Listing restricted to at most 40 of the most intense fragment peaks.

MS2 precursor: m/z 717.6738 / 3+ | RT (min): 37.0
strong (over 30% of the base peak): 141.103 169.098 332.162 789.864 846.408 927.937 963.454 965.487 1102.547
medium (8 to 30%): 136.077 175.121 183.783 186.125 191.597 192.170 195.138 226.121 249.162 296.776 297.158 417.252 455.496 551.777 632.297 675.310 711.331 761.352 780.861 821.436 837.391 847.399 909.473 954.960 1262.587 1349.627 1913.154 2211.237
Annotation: [(175.121, "y1 +R"), (821.436, "y7"), (965.487, "y9 +GS"), (1102.547, "y10 +H"), (551.777, "y10++"), (1262.587, "y11 +C[Carbamidomethyl]"), (675.310, "y12++ +S"), (761.352, "y14++ +TA"), (789.864, "y15++ +G"), (846.408, "y16++ +I"), (927.937, "y17++ +Y"), (963.454, "y18++ +A"), (226.121, "b3 +GAP"), (297.158, "b4 +A"), (780.861, "y15-H2O++"), (141.103, "int AP-CO"), (169.098, "int AP"), (332.162, "int PAY"), (136.077, "Imm-Y")]
Putative peptide: GAPAYIGTASC[Carbamidomethyl]HGSGNSQLFR
Certainty: 99%
PTMs: carbamidomethylation on C11; Precursor error: +1.5 ppm; Intensity explained: 76%; Bond coverage: 11 of 20; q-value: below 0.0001; Source protein: Polypeptide N-acetylgalactosaminyltransferase (LOC113497274, A0A7E5VWR5); Species: Trichoplusia ni; Precursor neutral mass: 2150.000 Da; Residues whose order the peaks leave open: G1-P3, T8-A9, G13-S14, G15-F20

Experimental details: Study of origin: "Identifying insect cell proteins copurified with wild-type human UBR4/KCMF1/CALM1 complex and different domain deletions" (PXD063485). Sample source (organism): Trichoplusia ni. The sample: strain: High Five cells; material: purified recombinant human UBR4/KCMF1/CALM1 complex with copurified insect proteins; extract: HisTrap affinity and size-exclusion purification. Proteolytic enzyme: trypsin. Tandem mass spectra were obtained on Orbitrap Exploris 480 by means of HCD fragmentation.